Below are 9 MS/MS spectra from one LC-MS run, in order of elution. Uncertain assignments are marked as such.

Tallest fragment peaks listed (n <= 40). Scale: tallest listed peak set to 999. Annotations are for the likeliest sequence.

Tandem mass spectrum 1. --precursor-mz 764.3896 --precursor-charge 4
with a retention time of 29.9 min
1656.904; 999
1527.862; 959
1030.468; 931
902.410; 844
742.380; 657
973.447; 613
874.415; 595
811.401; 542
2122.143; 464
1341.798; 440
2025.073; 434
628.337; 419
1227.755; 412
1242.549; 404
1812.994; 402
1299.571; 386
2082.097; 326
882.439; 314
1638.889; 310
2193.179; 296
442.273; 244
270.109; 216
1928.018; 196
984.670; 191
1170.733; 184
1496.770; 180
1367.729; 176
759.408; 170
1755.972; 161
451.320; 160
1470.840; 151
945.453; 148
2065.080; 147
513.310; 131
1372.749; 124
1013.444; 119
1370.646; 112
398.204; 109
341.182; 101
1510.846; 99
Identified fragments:
  451.320 y1
  984.670 y3
  1170.733 y5
  1227.755 y6
  1341.798 y7
  1470.840 y8
  1527.862 y9
  1656.904 y10
  1755.972 y11
  1812.994 y12
  1928.018 y13
  2025.073 y14
  2082.097 y15
  442.273 b1
  513.310 b2
  628.337 b3
  742.380 b4
  902.410 b5
  973.447 b6
  1030.468 b7
  1242.549 b9
  1299.571 b10
  1510.846 y9-NH3
  1638.889 y10-H2O
  2065.080 y15-NH3
  1013.444 b7-NH3
  874.415 a5
  945.453 a6
  270.109 int. GPD
Ranking:
1. [+304.2071]-HADNC[+57.0215]AGPDGVEGENGGETK[+304.2071]K[+304.2071], almost certain
Mass error: -0.0 ppm

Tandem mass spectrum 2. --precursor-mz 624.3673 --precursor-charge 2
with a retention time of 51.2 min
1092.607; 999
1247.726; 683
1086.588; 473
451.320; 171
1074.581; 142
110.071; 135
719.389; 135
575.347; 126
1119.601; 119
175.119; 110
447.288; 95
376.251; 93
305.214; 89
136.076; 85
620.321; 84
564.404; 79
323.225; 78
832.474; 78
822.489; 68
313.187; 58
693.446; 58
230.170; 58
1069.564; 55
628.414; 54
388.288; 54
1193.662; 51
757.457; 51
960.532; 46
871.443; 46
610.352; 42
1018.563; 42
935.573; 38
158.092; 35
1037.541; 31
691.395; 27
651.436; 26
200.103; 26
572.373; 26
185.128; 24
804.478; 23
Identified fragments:
  175.119 y1
  628.414 y5
  757.457 y6
  620.321 b3
  719.389 b4
  832.474 b5
  960.532 b6
  158.092 y1-NH3
  691.395 a4
  804.478 a5
  1247.726 parent
  305.214 tag ion
Ranking:
1. [+304.2071]-GEEVIQLR, highly likely
Mass error: -0.4 ppm

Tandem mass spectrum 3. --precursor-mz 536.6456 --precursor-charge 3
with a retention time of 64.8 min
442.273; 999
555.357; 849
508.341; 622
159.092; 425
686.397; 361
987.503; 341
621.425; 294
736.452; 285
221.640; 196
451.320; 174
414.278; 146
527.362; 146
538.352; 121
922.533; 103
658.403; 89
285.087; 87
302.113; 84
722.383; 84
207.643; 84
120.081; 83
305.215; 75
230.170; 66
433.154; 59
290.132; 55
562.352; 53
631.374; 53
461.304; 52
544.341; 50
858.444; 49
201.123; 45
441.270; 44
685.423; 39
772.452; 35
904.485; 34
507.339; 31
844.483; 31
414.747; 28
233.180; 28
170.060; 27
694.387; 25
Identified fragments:
  451.320 y1
  508.341 y2
  621.425 y3
  736.452 y4
  922.533 y5
  442.273 b1
  221.640 b1^2+
  555.357 b2
  686.397 b3
  987.503 b5
  414.278 a1
  527.362 a2
  658.403 a3
  302.113 int. WD
  433.154 int. MWD
  159.092 immonium W
  305.215 tag ion
Ranking:
1. [+304.2071]-HLMWDLGK[+304.2071], almost certain
Mass error: -0.1 ppm

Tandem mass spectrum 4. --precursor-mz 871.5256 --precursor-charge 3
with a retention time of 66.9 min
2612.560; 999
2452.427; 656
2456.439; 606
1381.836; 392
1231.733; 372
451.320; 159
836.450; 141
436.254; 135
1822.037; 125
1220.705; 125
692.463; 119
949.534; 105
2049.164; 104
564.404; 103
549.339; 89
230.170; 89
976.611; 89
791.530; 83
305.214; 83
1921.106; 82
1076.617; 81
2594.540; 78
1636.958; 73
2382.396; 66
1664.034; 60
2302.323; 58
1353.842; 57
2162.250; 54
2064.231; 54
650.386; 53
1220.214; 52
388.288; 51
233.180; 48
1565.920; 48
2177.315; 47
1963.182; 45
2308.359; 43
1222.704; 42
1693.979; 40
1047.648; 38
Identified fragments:
  451.320 y1
  564.404 y2
  692.463 y3
  791.530 y4
  976.611 y6
  1047.648 y7
  1231.733 y9
  1664.034 y10
  1963.182 y13
  2064.231 y14
  2177.315 y15
  436.254 b1
  549.339 b2
  650.386 b3
  836.450 b5
  949.534 b6
  1381.836 b7
  1565.920 b9
  1636.958 b10
  1693.979 b11
  1822.037 b12
  1921.106 b13
  2049.164 b14
  2162.250 b15
  1353.842 a7
  2612.560 parent
  305.214 tag ion
Ranking:
1. [+304.2071]-MITGEIK[+304.2071]PSAGQVQLK[+304.2071], almost certain
Mass error: -0.1 ppm

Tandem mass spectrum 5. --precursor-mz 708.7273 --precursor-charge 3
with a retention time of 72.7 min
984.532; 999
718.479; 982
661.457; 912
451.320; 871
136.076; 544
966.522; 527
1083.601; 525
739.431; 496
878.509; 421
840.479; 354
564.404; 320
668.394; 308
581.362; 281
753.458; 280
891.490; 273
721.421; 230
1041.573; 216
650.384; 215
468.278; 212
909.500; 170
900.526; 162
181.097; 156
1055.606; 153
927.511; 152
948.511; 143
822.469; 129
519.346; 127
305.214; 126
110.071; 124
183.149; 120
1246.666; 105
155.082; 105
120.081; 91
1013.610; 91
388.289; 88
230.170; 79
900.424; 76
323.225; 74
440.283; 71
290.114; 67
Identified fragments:
  451.320 y1
  564.404 y2
  661.457 y3
  718.479 y4
  878.509 y5
  1041.573 y6
  468.278 b1
  581.362 b2
  668.394 b3
  739.431 b4
  840.479 b5
  927.511 b6
  984.532 b7
  1083.601 b8
  1246.666 b9
  650.384 b3-H2O
  721.421 b4-H2O
  822.469 b5-H2O
  909.500 b6-H2O
  966.522 b7-H2O
  440.283 a1
  1055.606 a8
  155.082 int. GP
  136.076 immonium Y
  305.214 tag ion
Ranking:
1. [+304.2071]-YLSATSGVYC[+57.0215]GPLK[+304.2071], almost certain
Mass error: +0.9 ppm

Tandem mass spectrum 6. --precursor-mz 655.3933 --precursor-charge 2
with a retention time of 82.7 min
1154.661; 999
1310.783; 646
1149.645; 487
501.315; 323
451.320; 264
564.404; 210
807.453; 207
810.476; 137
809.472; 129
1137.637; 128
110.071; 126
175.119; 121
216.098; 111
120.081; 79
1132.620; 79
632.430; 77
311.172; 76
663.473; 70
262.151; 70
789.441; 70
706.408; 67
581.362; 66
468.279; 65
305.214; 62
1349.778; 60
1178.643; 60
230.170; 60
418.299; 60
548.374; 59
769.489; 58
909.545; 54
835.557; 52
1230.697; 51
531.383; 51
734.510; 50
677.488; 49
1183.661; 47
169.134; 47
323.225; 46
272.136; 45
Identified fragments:
  175.119 y1
  501.315 y4
  468.279 b1
  581.362 b2
  809.472 b4
  272.136 y2-NH3
  305.214 tag ion
Ranking:
1. [+304.2071]-YLLDVLNR, highly likely
Mass error: -0.4 ppm

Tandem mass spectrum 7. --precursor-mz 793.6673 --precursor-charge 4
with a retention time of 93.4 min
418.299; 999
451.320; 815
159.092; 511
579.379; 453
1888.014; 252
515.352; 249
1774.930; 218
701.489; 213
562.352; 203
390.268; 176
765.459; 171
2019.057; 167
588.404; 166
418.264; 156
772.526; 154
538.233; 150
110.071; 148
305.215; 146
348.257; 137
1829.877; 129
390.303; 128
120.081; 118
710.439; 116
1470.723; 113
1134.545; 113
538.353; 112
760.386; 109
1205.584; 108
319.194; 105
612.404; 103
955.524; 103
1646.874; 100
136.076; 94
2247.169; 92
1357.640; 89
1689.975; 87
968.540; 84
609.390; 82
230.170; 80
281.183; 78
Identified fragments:
  451.320 y1
  579.379 y2
  765.459 y3
  418.299 b1
  515.352 b2
  612.404 b3
  955.524 b6
  1646.874 b12
  1774.930 b13
  1888.014 b14
  2019.057 b15
  2247.169 b17
  562.352 y2-NH3
  390.303 a1
  538.233 int. PPPMD
  110.071 immonium H
  159.092 immonium W
  305.215 tag ion
Ranking:
1. [+304.2071]-LPPPMDC[+57.0215]PIALHQLMLDC[+57.0215]WQK[+304.2071], almost certain
Mass error: +0.1 ppm

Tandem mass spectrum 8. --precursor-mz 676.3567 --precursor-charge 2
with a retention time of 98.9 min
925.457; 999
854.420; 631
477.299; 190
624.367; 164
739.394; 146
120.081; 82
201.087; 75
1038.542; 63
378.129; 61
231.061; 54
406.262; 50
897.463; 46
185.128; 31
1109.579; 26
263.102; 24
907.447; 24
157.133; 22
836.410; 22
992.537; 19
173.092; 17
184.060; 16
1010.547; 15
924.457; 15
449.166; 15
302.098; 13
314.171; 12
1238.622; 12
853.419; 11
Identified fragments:
  925.457 y5
  1038.542 y6
  201.087 b2
  314.171 b3
  173.092 a2
Ranking:
1. [+42.0106]-ASLLC[+57.0215]C[+57.0215]GPK[+304.2071], more likely than not

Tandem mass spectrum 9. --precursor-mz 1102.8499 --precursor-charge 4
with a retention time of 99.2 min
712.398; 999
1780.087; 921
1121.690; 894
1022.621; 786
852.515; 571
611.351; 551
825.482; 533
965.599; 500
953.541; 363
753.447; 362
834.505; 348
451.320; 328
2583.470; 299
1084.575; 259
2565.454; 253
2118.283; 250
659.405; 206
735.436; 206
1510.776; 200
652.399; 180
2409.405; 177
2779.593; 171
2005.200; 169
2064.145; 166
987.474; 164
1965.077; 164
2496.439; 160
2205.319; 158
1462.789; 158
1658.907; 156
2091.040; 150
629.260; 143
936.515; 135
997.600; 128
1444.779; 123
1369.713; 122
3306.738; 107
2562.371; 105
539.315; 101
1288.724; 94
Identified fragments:
  451.320 y1
  611.351 y2
  712.398 y3
  825.482 y4
  953.541 y5
  1084.575 y6
  1369.713 y9
  539.315 b2
  652.399 b3
  753.447 b4
  852.515 b5
  965.599 b6
  1022.621 b7
  1121.690 b8
  1780.087 b11
  2005.200 b13
  2118.283 b14
  2205.319 b15
  2409.405 b17
  2496.439 b18
  2583.470 b19
  2779.593 b21
  936.515 y5-NH3
  735.436 b4-H2O
  834.505 b5-H2O
  2565.454 b19-H2O
  629.260 int. PVMEGD
  659.405 int. PEK[+304.2071]
  997.600 int. PEK[+304.2071]PQI
Ranking:
1. [+304.2071]-AYLTVLGVPEK[+304.2071]PQISGFSSPVMEGDLMQLTC[+57.0215]K[+304.2071], almost certain
Mass error: -0.2 ppm

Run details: The sample was taken from Rattus norvegicus. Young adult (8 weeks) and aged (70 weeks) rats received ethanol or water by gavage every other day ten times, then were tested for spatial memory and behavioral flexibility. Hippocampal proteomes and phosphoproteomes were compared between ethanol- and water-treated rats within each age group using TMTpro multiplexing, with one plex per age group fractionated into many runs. Conditions of this sample: material: hippocampus; time: young adult (8 weeks old at start); tmt mix: ethanol gavage and water gavage rats; fraction: 16. Cleaved with trypsin. Acquisition was done on Q Exactive HF.